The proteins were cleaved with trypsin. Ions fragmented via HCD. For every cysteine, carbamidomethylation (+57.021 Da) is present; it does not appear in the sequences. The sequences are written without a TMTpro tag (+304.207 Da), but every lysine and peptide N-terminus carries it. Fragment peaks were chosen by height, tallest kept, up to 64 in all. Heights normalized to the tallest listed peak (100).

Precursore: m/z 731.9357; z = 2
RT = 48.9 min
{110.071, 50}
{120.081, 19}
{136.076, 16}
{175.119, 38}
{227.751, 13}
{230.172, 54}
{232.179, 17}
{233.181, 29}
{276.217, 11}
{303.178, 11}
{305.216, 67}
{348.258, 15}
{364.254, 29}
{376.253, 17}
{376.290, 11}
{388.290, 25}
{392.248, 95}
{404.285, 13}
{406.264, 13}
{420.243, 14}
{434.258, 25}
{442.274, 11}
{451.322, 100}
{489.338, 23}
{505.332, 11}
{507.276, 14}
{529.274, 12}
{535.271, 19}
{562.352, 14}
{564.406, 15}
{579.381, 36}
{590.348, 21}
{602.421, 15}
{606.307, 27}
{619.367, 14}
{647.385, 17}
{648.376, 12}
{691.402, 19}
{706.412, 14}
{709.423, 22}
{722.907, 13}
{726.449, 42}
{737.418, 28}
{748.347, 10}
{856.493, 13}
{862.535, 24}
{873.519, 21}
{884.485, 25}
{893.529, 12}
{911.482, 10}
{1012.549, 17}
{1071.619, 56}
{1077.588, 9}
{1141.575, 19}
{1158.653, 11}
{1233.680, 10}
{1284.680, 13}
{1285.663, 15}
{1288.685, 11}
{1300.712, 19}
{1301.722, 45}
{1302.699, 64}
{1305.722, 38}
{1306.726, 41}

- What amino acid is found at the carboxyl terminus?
  K, that is, lysine.

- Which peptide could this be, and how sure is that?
  SPTFFQK
Chance of being right: 98%

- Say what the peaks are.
  120.08,imm F
305.22,cleaved tag
364.25,a1
392.25,b1
451.32,y1
562.35,a3
579.38,y2
590.35,b3
709.42,y3-NH3
726.45,y3
737.42,b4
856.49,y4-NH3
873.52,y4
884.49,b5
1012.55,b6
1071.62,y6

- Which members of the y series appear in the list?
  y1, y2, y3, y4 and y6.

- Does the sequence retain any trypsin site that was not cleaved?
  None were missed.

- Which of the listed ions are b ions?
  b1, b3, b4, b5 and b6.